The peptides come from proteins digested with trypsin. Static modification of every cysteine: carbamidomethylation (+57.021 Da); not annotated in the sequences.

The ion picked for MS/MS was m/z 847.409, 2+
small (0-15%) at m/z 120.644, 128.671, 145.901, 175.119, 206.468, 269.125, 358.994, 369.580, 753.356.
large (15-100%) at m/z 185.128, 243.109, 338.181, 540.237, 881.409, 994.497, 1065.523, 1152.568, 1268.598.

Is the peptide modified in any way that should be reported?
None to report.

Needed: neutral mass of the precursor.
Take the m/z, subtract 1.00728, multiply what remains by 2, and you get 1692.803 Da.

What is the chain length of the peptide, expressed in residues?
Length: 16 residues.

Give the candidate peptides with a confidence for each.
IANGADSALQNVSDYR (99%)

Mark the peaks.
175.12 y1 +R | 338.18 y2 +Y | 540.24 y4 +SD | 753.36 y6 +NV | 881.41 y7 +Q | 994.50 y8 +L | 1065.52 y9 +A | 1152.57 y10 +S | 185.13 b2 +IA | 243.11 int QN

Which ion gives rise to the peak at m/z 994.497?
The ion y8 accounts for m/z 994.497: the last 8 residues (LQNVSDYR), charge 1+.